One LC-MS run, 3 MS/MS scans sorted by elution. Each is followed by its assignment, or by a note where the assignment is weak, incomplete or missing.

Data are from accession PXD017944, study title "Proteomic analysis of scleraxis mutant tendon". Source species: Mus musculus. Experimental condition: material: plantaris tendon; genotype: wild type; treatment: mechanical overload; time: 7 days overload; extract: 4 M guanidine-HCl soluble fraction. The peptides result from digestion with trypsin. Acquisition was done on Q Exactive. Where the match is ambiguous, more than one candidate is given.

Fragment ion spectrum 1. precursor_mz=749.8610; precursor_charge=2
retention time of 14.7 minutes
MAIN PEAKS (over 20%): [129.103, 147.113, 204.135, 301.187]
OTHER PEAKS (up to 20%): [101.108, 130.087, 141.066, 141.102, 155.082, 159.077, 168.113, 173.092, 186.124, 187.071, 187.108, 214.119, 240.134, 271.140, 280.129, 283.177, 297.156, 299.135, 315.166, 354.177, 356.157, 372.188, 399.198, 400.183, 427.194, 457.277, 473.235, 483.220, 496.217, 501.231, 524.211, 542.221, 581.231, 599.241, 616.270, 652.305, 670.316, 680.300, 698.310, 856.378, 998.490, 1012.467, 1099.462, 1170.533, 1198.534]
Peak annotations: 301.187 y3, 129.103 y1-H2O, 204.135 y2, 147.113 y1, 501.231 b5, 998.490 y12, 315.166 b3, 354.177 b4-H2O, 186.124 y2-H2O, 427.194 internal-P(ox)GGAGA, 130.087 y1-NH3, 372.188 b4, 299.135 internal-P(ox)GGA, 283.177 y3-H2O, 1198.534 b14, 297.156 b3-H2O, 155.082 internal-PG, 187.071 b2, 473.235 a5, 159.077 a2, 457.277 y5, 1099.462 b13, 356.157 internal-P(ox)GGAG, 1170.533 a14, 856.378 b10, 187.108 y2-NH3, 483.220 b5-H2O, 101.108 Imm-K, 400.183 b9(2+)
First choice: GEKGEP(ox)GGAGADGVPGK
Certainty: 0.70

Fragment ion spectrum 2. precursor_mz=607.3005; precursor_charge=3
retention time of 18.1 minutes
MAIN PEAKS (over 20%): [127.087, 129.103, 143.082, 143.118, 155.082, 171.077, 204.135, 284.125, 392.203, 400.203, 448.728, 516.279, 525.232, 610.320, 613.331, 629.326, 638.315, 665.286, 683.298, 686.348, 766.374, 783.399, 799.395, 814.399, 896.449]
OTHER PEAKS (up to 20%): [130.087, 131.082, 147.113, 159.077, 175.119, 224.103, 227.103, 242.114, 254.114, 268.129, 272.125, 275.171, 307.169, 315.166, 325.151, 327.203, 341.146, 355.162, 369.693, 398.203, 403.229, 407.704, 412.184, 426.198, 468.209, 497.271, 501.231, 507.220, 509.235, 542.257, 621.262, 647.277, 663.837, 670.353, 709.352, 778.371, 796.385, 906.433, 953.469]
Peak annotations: 799.395 y9, 448.728 y10(2+), 171.077 internal-GP(ox), 629.326 y7, 127.087 internal-GP-CO, 143.082 internal-AA, 516.279 y6, 284.125 internal-GP(ox)P(ox), 686.348 y8, 400.203 y9(2+), 155.082 internal-GP, 896.449 y10, 204.135 y2, 525.232 internal-P(ox)P(ox)GPSG, 129.103 y1-H2O, 665.286 b8-H2O, 766.374 y18-NH3(2+), 683.298 b8, 242.114 internal-GPS, 953.469 y11, 275.171 y3, 159.077 b2, 147.113 y1, 227.103 internal-P(ox)P(ox), 315.166 y7(2+), 796.385 b9, 355.162 internal-P(ox)GPS, 254.114 b3-H2O, 131.082 a2, 268.129 internal-P(ox)GP, 412.184 internal-P(ox)GPSG, 130.087 y1-NH3, 426.198 internal-P(ox)P(ox)GAA, 272.125 b3, 709.352 y17-H2O(2+), 341.146 internal-GP(ox)P(ox)G, 906.433 b11-H2O, 468.209 internal-P(ox)P(ox)GPS, 325.151 internal-GPP(ox)G, 778.371 b9-H2O, 403.229 y5, 224.103 internal-GPS-H2O
First choice: TGP(ox)P(ox)GPSGIAGPP(ox)GP(ox)P(ox)GAAGK
Certainty: 0.25
Also possible: TGP(ox)PGP(ox)SGIAGPP(ox)GP(ox)P(ox)GAAGK 0.15; TGPP(ox)GP(ox)SGIAGPP(ox)GP(ox)P(ox)GAAGK 0.10; TGP(ox)P(ox)GPSGIAGP(ox)P(ox)GPP(ox)GAAGK 0.10

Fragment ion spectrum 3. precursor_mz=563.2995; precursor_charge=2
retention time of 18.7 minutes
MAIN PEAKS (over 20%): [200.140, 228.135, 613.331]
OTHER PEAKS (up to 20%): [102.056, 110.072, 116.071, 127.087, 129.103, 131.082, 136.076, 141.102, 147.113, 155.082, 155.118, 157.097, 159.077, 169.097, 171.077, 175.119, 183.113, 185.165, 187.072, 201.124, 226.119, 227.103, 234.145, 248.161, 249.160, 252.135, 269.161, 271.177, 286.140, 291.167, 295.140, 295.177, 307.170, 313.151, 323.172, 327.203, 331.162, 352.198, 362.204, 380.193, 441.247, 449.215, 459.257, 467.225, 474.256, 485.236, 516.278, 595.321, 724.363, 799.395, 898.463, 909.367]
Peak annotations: 200.140 a2, 613.331 y7, 228.135 b2, 459.257 y5, 799.395 y9, 516.278 y6, 898.463 y10, 323.172 internal-PGPA, 155.082 internal-PG, 595.321 y7-H2O, 291.167 y3, 380.193 internal-PGPAG, 129.103 y1-H2O, 252.135 internal-PGP, 467.225 internal-PGPAGS, 157.097 internal-VG, 226.119 internal-GPA, 147.113 y1, 441.247 y5-H2O, 724.363 y8-H2O, 187.072 internal-GE, 313.151 internal-PAGS, 286.140 internal-VGE, 102.056 Imm-E, 169.097 internal-PA, 234.145 y2, 127.087 internal-PG-CO, 327.203 b3, 141.102 internal-PA-CO, 362.204 y4, 307.170 y7(2+), 227.103 internal-EP, 159.077 internal-GE-CO
First choice: (cam)-GLVGEPGPAGSK
Certainty: 0.75